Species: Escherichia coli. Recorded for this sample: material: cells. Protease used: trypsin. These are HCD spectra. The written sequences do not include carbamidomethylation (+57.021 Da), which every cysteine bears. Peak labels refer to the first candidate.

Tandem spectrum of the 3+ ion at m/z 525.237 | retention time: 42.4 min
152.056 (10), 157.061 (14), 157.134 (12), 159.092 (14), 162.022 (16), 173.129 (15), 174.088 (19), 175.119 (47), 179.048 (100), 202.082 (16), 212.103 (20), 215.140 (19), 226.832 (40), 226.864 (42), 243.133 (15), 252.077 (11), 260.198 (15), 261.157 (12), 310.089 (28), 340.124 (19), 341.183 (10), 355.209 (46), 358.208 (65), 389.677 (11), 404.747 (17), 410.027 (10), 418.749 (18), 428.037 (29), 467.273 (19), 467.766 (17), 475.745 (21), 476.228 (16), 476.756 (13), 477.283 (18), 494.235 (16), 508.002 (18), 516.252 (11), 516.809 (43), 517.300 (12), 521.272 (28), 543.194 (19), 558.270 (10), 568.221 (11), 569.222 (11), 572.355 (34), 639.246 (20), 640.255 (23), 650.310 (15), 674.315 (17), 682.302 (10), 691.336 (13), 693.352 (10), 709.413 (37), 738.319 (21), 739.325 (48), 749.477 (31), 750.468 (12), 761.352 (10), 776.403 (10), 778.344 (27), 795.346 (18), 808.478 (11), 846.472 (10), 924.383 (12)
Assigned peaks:
- 159.092: W immonium
- 261.157: y2
- 341.183: y3-NH3
- 358.208: y3
- 476.228: b4-H2O
- 494.235: b4
- 521.272: y4
- 650.310: y5
- 761.352: y6-H2O
- 795.346: b6
- 924.383: b7
Call: LNHEWDEEYPNK (near certain, 99%)
PTMs: none
Backbone bonds with an ion: 6 of 11
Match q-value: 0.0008
From protein: 2-oxoglutarate dehydrogenase E1 component (sucA, P0AFG5)
Residues: 537-548
Organism: Escherichia coli
Peptide ends: one end was not made by the enzyme